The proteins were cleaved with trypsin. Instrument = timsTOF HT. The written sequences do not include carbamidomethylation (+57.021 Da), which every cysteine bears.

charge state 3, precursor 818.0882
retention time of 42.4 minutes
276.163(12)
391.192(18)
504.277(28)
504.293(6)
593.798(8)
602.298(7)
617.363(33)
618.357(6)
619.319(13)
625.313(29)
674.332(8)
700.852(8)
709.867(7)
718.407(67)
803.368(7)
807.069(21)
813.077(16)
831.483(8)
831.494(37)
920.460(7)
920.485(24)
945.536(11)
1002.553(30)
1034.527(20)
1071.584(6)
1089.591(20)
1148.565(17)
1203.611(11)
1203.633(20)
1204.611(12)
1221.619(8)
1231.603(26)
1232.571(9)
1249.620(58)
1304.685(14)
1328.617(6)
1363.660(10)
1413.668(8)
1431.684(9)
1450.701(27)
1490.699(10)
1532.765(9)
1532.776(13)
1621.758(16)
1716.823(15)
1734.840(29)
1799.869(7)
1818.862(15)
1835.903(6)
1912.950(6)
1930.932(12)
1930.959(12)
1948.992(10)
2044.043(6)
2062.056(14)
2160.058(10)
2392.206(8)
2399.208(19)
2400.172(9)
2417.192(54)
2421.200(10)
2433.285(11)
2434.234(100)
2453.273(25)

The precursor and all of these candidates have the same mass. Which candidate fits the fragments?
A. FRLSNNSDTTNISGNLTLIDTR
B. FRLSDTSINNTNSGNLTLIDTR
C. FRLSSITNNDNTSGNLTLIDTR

B fits best. Tally of matched b and y ions: 17 for A, 27 for B and 19 for C.

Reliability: near certain
Interpreted peaks: [(718.41, "y6"), (1249.62, "b11"), (831.49, "y7"), (617.36, "y5"), (1002.55, "y9"), (625.31, "b11^2"), (1734.84, "b16"), (504.28, "y4"), (1450.70, "b13"), (1231.60, "b11-18"), (920.49, "b8"), (1034.53, "b9"), (1089.59, "y10"), (1203.63, "y11"), (391.19, "y3"), (1148.57, "b10"), (1621.76, "b15"), (1716.82, "b16-18"), (1818.86, "b17-17"), (2062.06, "b19"), (1304.69, "y12"), (619.32, "b5"), (276.16, "y2"), (1930.96, "b18-18"), (945.54, "y8"), (1948.99, "b18"), (2160.06, "b20-17"), (1363.66, "b12"), (1490.70, "b14-17"), (1532.77, "y14"), (1221.62, "a11"), (700.85, "y13-18^2"), (709.87, "y13^2"), (602.30, "b5-17"), (1071.58, "y10-18"), (1835.90, "b17"), (504.29, "b4"), (2044.04, "b19-18")]